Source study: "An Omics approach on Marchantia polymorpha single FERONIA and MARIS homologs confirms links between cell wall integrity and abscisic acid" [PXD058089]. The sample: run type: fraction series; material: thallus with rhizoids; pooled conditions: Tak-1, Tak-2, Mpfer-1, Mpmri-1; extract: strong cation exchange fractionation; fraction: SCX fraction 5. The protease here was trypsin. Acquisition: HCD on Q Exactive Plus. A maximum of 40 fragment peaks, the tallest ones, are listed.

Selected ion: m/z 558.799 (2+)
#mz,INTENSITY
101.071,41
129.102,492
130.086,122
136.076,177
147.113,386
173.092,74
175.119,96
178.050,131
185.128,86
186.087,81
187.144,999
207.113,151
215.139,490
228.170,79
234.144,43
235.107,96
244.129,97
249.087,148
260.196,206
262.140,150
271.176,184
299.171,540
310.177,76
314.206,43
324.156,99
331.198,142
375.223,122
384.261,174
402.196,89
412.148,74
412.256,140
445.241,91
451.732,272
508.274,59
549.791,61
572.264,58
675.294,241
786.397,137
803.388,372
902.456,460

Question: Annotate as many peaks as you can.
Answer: y(1) = 147.11; y(2) = 234.14; y(3) = 331.20; y(4) = 445.24; y(6) = 675.29; y(7) = 803.39; y(7)^2+ = 402.20; y(8) = 902.46; y(8)^2+ = 451.73; y(9)^2+ = 508.27; b(2) = 215.14; b(3) = 314.21; b(7) = 786.40; y(1)-H2O = 129.10; y(1)-NH3 = 130.09; a(2) = 187.14; parent-H2O^2+ = 549.79; int. VK = 228.17; int. KD = 244.13

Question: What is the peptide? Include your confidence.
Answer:
1) TIVKDDNPSK (very high)

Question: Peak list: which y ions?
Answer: y1, y2, y3, y4, y6, y7, y8 and y9.